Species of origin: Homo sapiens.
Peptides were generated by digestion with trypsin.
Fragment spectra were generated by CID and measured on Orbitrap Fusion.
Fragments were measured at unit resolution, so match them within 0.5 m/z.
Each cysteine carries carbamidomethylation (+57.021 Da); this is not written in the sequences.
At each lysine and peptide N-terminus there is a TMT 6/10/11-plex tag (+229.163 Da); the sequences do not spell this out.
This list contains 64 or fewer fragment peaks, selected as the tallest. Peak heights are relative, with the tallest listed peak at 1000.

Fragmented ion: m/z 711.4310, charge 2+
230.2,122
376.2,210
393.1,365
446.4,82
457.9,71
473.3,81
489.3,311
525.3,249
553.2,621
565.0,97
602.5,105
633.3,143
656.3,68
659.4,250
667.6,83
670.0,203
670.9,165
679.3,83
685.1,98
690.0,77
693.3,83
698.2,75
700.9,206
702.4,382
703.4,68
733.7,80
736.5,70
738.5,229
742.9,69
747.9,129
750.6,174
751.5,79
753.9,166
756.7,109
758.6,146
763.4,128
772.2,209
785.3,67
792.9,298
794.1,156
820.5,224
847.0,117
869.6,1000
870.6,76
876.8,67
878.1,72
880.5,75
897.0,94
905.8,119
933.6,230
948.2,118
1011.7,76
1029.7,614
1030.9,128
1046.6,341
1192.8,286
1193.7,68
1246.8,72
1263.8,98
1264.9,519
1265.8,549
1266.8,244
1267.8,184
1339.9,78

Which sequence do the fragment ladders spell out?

Precursor (2+) at m/z 711.4310: neutral mass 1420.847 Da.

y series | from C-terminus | start H2O + H+ (19.018):
y1 376.2: +357.2 = K(+229.16)
y2 489.3: +113.1 = L/I
y3 602.5: +113.2 = L/I
y4 659.4: +56.9 = G
y6 869.6: +210.2 = perhaps L/I + P (order unknown)
y7 1029.7: +160.1 = C(+57.02)
From the final y ion to the whole peptide (MH+): 392.2 = Y with the terminal +229.16

b ladder, read from the N-terminal end, beginning with a proton (1.007):
b1 393.1: +392.1 = Y with the terminal +229.16
b2 553.2: +160.1 = C(+57.02)
b4 763.4: +210.2 = perhaps L/I + P (order unknown)
b5 820.5: +57.1 = G
b6 933.6: +113.1 = L/I
b7 1046.6: +113.0 = L/I
From the last b ion up to MH+ less water: 357.2 = K(+229.16)

Together the steps give YC<gap 210.2>GLLK, with each open stretch written as its mass. Each L may be isoleucine.

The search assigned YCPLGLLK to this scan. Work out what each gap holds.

210.2: PL, 210.137 by calculation
Peptide mass: 1420.852 Da (calculated).

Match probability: 99%
Matched peaks:
y1	376.2
b1	393.1
y2	489.3
a2	525.3
b2	553.2
y3	602.5
y4	659.4
prec-H2O++	702.4
b4	763.4
b5	820.5
y6	869.6
y6 isotope	870.6
b6	933.6
y7-H2O	1011.7
y7	1029.7
y7 isotope	1030.9
b7	1046.6